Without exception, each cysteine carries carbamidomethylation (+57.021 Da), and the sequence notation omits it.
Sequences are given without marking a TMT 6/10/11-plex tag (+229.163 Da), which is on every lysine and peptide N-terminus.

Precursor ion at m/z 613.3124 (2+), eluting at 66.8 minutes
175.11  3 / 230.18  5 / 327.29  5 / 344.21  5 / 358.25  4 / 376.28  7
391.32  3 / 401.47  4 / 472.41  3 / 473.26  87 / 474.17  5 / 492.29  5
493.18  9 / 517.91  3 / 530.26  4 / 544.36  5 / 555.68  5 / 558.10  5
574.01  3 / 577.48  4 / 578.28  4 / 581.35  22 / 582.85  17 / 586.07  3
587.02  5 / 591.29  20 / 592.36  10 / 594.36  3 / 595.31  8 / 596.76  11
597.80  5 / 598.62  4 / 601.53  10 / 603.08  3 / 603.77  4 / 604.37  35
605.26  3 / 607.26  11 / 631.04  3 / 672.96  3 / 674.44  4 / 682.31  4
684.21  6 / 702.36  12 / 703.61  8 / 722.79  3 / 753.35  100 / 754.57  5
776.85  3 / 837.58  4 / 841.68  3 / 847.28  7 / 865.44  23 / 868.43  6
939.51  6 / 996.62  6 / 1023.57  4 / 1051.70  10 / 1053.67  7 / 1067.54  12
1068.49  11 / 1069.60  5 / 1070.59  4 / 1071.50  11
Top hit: GADAGTYWR, probability 99%
PTMs: only the fixed ones
Chemical formula: C52[13C]4H81N14[15N]O16
Calculated mass: 1224.6090 Da
Explained intensity: 53%
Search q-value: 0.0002
Source protein: Uncharacterized protein (PAPYR_10876, A0ABQ8UC81)
Location: 303-311
Precursor neutral mass: 1224.610 Da
Residues whose order the peaks leave open: none
Fragment assignments: 175.11 (y1) | 344.21 (y2-NH3) | 358.25 (b2) | 473.26 (b3) | 474.17 (b3 13C) | 544.36 (b4) | 601.53 (b5) | 604.37 (parent-H2O++) | 607.26 (y4-H2O) | 682.31 (y5) | 702.36 (b6) | 753.35 (y6) | 865.44 (b7) | 868.43 (y7) | 939.51 (y8) | 1023.57 (a8) | 1051.70 (b8)

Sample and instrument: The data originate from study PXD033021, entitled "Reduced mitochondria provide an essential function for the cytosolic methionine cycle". Sample: Paratrimastix pyriformis. Sample conditions: material: cells; tmt channels: differential centrifugation subcellular fractions (LOPIT). Digested with trypsin. Fragment spectra were generated by CID and measured on Orbitrap Fusion. Fragment masses are of low resolution, good to about 0.5 m/z.